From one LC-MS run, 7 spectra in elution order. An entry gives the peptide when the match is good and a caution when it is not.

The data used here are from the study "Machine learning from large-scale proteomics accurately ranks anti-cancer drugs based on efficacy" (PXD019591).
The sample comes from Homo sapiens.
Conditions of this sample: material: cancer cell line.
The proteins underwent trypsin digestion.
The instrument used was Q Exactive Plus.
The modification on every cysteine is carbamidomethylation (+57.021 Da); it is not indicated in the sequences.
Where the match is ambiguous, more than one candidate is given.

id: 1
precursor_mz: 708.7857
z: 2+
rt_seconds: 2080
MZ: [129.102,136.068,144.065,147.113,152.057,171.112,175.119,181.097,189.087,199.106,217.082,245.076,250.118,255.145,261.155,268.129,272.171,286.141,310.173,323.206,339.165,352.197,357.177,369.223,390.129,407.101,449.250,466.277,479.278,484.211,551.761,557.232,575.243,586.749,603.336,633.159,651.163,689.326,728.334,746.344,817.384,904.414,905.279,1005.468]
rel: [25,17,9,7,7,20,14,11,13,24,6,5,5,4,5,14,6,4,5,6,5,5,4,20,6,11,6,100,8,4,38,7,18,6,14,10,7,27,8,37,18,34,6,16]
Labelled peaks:
mz,ion
175.12,y1 +R
272.17,y2 +P
369.22,y3 +P
466.28,y4 +P
603.34,y5 +H
586.75,y8^2+ +YY[+79.9663]Y
245.08,b2 +ED
651.16,b4 +YY[+79.9663]
255.15,y2-NH3
352.20,y3-NH3
449.25,y4-NH3
390.13,b3-H2O
633.16,b4-H2O
217.08,a2
Assignment: EDYY[+79.9663]YHPPPR
Confidence in the match: 95%
Mods: phosphorylation on Y4
Matched intensity: 34%
Bond coverage: 7 of 9

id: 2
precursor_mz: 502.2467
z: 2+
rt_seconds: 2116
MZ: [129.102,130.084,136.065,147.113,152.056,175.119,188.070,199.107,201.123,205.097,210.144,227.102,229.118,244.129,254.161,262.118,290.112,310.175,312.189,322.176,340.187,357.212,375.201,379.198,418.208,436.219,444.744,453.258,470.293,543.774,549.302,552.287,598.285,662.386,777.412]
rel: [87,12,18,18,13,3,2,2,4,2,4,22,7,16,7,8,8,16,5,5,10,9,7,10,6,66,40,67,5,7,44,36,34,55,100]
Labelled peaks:
mz,ion
147.11,y1 +K
310.18,y2 +Y
244.13,b2 +KD
357.21,b3 +I
470.29,b4 +I
129.10,y1-H2O
130.08,y1-NH3
379.20,y3-H3PO4
436.22,y4-H3PO4
549.30,y5-H3PO4
662.39,y6-H3PO4
777.41,y7-H3PO4
227.10,b2-NH3
340.19,b3-NH3
453.26,precursor-H3PO4^2+
201.12,int DI-CO
229.12,int DI
Assignment: KDIIGS[+79.9663]YK
Confidence in the match: 99%
Mods: phosphorylation on S6
Matched intensity: 73%
Bond coverage: 5 of 7

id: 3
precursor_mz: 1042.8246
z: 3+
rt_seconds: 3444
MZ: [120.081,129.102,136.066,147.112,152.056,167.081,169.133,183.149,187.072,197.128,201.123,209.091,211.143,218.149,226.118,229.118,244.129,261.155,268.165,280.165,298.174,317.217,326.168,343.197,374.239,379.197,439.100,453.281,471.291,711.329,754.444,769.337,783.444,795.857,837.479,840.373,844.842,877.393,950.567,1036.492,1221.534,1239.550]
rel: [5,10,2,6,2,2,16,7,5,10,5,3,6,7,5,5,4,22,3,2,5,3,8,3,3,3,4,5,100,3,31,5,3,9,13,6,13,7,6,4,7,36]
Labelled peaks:
mz,ion
147.11,y1 +K
261.16,y2 +N
374.24,y3 +I
471.29,y4 +P
754.44,y7 +PSV
877.39,b7
1239.55,b11
129.10,y1-H2O
244.13,y2-NH3
453.28,y4-H2O
837.48,y8-H3PO4
950.57,y9-H3PO4
211.14,b2-NH3
1221.53,b11-H2O
169.13,int PV-CO
187.07,int EG
197.13,int PV
201.12,int VE-CO
226.12,int GAP
229.12,int VE
268.17,int APV
326.17,int PVE
120.08,imm. F
Assignment: KVEFDEEFSGAPVEGAGEEALT[+79.9663]PSVPINK
Confidence in the match: 90%
Mods: phosphorylation on T22
Matched intensity: 78%
Bond coverage: 7 of 28

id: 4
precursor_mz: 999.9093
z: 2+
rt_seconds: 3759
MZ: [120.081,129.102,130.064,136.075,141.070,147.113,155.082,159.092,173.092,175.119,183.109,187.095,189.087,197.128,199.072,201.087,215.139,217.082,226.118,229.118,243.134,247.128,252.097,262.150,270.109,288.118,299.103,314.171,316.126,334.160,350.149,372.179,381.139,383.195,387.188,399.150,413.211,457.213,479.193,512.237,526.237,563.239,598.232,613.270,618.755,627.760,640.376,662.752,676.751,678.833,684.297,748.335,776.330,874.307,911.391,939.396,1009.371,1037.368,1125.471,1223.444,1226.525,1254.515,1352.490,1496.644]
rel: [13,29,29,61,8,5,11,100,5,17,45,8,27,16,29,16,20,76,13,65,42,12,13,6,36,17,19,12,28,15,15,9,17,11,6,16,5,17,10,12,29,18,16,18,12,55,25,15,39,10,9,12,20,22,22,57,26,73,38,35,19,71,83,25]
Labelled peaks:
mz,ion
247.13,y2 +EV
334.16,y3 +S
457.21,b4
874.31,b7 +S[+79.9663]SY
1037.37,b8 +Y
1223.44,b9 +W
1352.49,b10 +E
676.75,b10^2+
229.12,y2-H2O
387.19,y4-H2O
526.24,b5-H3PO4
613.27,b6-H3PO4
776.33,b7-H3PO4
939.40,b8-H3PO4
1125.47,b9-H3PO4
563.24,b9-H3PO4^2+
1254.52,b10-H3PO4
627.76,b10-H3PO4^2+
684.30,b11-H3PO4^2+
1496.64,b12-H3PO4
1009.37,a8
173.09,int EA-CO
189.09,int SE-CO
199.07,int SE-H2O
201.09,int EA
215.14,int EI-CO
217.08,int SE
243.13,int EI
270.11,int EAS-H2O
288.12,int EAS
314.17,int IEA
316.13,int WE
350.15,int YW
479.19,int YWE
136.08,imm. Y
159.09,imm. W
Assignment: GQRDS[+79.9663]SYYWEIEASEV
Confidence in the match: 75%
Other candidates: GQRDSS[+79.9663]YYWEIEASEV, probability 20%

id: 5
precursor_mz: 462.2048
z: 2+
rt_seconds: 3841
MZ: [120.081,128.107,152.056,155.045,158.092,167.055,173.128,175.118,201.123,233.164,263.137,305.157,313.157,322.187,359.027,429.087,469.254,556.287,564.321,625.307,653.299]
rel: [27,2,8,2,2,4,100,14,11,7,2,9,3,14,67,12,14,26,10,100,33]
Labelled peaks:
mz,ion
175.12,y1 +R
322.19,y2 +F
469.25,y3 +F
556.29,y4 +S
201.12,b2 +SL
158.09,y1-NH3
305.16,y2-NH3
625.31,y5-H3PO4
313.16,y5-H3PO4^2+
173.13,a2
120.08,imm. F
Assignment: SLS[+79.9663]SFFR
Confidence in the match: 98%
Mods: phosphorylation on S3
Matched intensity: 69%
Bond coverage: 5 of 6

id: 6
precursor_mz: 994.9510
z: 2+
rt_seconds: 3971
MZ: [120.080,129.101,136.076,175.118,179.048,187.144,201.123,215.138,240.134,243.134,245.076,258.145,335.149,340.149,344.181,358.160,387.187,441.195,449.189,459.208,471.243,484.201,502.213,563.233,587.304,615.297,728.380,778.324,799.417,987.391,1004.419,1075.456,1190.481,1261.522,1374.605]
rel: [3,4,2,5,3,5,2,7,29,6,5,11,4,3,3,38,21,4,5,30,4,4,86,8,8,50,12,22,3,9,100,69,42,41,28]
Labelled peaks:
mz,ion
175.12,y1 +R
335.15,y2 +C
449.19,y3 +N
563.23,y4 +N
778.32,y6 +SQ
1004.42,y8 +PE
1075.46,y9 +A
1190.48,y10 +D
1261.52,y11 +A
1374.61,y12 +L
258.15,b2 +[+43.0058]-TL
387.19,b3 +E
502.21,b4 +D
615.30,b5 +I
728.38,b6 +L
799.42,b7 +A
987.39,y8-NH3
240.13,b2-H2O
484.20,b4-H2O
587.30,a5
215.14,int LE-CO
243.13,int LE
245.08,int ED
340.15,int LED-H2O
358.16,int LED
471.24,int LEDI
Assignment: [+43.0058]-TLEDILADAPESQNNCR
Confidence in the match: 90%
Mods: carbamylation on the N-terminus
Matched intensity: 92%
Bond coverage: 13 of 16

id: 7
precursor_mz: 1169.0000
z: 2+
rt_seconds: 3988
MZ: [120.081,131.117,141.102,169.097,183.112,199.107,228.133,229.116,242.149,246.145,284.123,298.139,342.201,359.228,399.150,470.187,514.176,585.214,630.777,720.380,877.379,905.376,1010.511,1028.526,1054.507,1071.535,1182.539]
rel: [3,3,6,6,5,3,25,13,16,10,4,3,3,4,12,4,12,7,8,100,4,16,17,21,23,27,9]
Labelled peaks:
mz,ion
246.15,y2 +QV
359.23,y3 +L
169.10,b2 +AP
298.14,b3 +E
470.19,b5 +GD
585.21,b6 +D
1182.54,b11
228.13,y2-H2O
229.12,y2-NH3
342.20,y3-NH3
905.38,b18-H3PO4^2+
141.10,a2
242.15,int GAL
284.12,int PEG
399.15,int PEGD
514.18,int PEGDD
120.08,imm. F
Assignment: APEGDDFLSLHAES[+79.9663]DGEGALQV
Confidence in the match: 85%
Other candidates: APEGDDFLS[+79.9663]LHAESDGEGALQV, probability 5%
Mods: phosphorylation on S14
Matched intensity: 42%
Bond coverage: 7 of 21